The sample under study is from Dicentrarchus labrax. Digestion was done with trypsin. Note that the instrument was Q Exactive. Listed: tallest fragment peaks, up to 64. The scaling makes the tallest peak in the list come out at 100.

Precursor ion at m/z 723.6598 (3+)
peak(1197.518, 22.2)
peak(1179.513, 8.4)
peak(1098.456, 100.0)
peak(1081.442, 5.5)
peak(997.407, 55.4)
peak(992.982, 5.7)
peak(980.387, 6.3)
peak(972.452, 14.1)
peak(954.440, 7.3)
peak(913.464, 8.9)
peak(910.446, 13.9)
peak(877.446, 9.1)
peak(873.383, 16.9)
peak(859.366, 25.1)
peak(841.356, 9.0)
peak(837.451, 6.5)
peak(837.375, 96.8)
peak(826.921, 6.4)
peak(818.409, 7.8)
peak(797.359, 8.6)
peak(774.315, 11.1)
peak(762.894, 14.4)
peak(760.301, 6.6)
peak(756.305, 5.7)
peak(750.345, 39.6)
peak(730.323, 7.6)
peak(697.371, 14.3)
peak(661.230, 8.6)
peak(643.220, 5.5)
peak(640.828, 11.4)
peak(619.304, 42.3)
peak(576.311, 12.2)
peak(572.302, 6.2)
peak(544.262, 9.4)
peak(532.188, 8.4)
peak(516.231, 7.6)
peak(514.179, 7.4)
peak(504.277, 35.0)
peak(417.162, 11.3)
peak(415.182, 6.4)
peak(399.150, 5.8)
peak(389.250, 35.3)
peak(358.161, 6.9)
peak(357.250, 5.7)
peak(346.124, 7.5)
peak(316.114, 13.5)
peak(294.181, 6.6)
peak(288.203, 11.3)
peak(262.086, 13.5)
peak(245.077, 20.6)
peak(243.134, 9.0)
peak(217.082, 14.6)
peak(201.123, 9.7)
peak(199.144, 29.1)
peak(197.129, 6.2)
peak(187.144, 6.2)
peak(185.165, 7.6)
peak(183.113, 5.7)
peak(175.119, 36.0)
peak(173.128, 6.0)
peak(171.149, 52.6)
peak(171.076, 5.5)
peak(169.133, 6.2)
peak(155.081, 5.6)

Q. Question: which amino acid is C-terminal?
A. Arginine [R].

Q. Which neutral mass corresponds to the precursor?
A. By the relation M = (m/z − 1.00728) × 3, M is 2167.958 Da.

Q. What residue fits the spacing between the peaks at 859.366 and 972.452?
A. Difference 113.086, in line with leucine or isoleucine (L/I) (residue mass 113.084).

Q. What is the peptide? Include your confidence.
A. VVTDEADELVTC[+57.0215]SMDDTLR (confidence 99%)

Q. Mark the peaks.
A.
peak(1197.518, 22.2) [y10]
peak(1179.513, 8.4) [y10-H2O]
peak(1098.456, 100.0) [y9]
peak(1081.442, 5.5) [?]
peak(997.407, 55.4) [y8]
peak(992.982, 5.7) [?]
peak(980.387, 6.3) [y8-NH3]
peak(972.452, 14.1) [b9]
peak(954.440, 7.3) [b9-H2O]
peak(913.464, 8.9) [?]
peak(910.446, 13.9) [?]
peak(877.446, 9.1) [?]
peak(873.383, 16.9) [?]
peak(859.366, 25.1) [b8]
peak(841.356, 9.0) [b8-H2O]
peak(837.451, 6.5) [?]
peak(837.375, 96.8) [y7]
peak(826.921, 6.4) [?]
peak(818.409, 7.8) [?]
peak(797.359, 8.6) [?]
peak(774.315, 11.1) [?]
peak(762.894, 14.4) [?]
peak(760.301, 6.6) [?]
peak(756.305, 5.7) [?]
peak(750.345, 39.6) [y6]
peak(730.323, 7.6) [b7]
peak(697.371, 14.3) [?]
peak(661.230, 8.6) [?]
peak(643.220, 5.5) [?]
peak(640.828, 11.4) [?]
peak(619.304, 42.3) [y5]
peak(576.311, 12.2) [?]
peak(572.302, 6.2) [?]
peak(544.262, 9.4) [b5]
peak(532.188, 8.4) [?]
peak(516.231, 7.6) [?]
peak(514.179, 7.4) [?]
peak(504.277, 35.0) [y4]
peak(417.162, 11.3) [internal-TDEA]
peak(415.182, 6.4) [?]
peak(399.150, 5.8) [?]
peak(389.250, 35.3) [y3]
peak(358.161, 6.9) [internal-DEL]
peak(357.250, 5.7) [?]
peak(346.124, 7.5) [internal-TDE]
peak(316.114, 13.5) [internal-DEA]
peak(294.181, 6.6) [?]
peak(288.203, 11.3) [y2]
peak(262.086, 13.5) [internal-TC[+57.0215]]
peak(245.077, 20.6) [internal-DE]
peak(243.134, 9.0) [internal-EL]
peak(217.082, 14.6) [internal-TD]
peak(201.123, 9.7) [internal-VT]
peak(199.144, 29.1) [b2]
peak(197.129, 6.2) [?]
peak(187.144, 6.2) [?]
peak(185.165, 7.6) [?]
peak(183.113, 5.7) [internal-VT-H2O]
peak(175.119, 36.0) [y1]
peak(173.128, 6.0) [internal-VT-CO]
peak(171.149, 52.6) [a2]
peak(171.076, 5.5) [?]
peak(169.133, 6.2) [?]
peak(155.081, 5.6) [?]

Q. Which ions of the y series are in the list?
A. y1, y2, y3, y4, y5, y6, y7, y8, y9 and y10.

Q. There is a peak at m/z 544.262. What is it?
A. m/z 544.262 is identified as b5, representing the first 5 residues (VVTDE), charge 1+.